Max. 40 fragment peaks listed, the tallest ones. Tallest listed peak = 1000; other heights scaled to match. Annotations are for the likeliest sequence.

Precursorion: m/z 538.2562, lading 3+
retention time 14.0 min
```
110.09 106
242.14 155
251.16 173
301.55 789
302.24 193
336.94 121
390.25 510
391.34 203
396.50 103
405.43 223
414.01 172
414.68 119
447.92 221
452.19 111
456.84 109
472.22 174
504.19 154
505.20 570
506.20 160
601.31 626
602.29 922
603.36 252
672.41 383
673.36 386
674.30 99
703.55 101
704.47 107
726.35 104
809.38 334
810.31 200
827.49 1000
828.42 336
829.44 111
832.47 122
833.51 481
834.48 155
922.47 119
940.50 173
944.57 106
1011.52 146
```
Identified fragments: 827.49 is b7, 602.29 is y6, 505.20 is y5, 390.25 is y4, 673.36 is y7, 828.42 is b7 isotope, 809.38 is b7-H2O, 603.36 is y6 isotope, 405.43 is b7-H2O²⁺, 810.31 is b7-H2O isotope, 940.50 is b8, 414.01 is b7²⁺, 1011.52 is b9, 922.47 is b8-H2O, 452.19 is b4, 110.09 is Imm-H, 726.35 is b6, 674.30 is y7 isotope
Best hit: SNIHC(+57.02)NTIAPN(+0.98)AGSR
Conf.: 95%
Intensity explained: 54%; Cleavages seen: 7 of 14; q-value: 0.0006; From protein: Peroxisomal multifunctional enzyme type 2 (HSD17B4, P51659); Location: 185-199; Protein's organism: Homo sapiens; Neutral mass: 1611.747 Da; Order not shown by the fragments: S1-H4, C5-N6, A12-R15

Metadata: In terms of species, the sample is from Homo sapiens. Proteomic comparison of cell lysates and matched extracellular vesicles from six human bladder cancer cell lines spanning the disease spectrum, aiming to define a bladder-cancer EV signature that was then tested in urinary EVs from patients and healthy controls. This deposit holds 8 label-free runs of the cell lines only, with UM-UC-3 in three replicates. For digestion, trypsin was used. Mass spectrometer: Orbitrap Eclipse. Fragmentation method: HCD. Fragment tolerance: 0.5 m/z.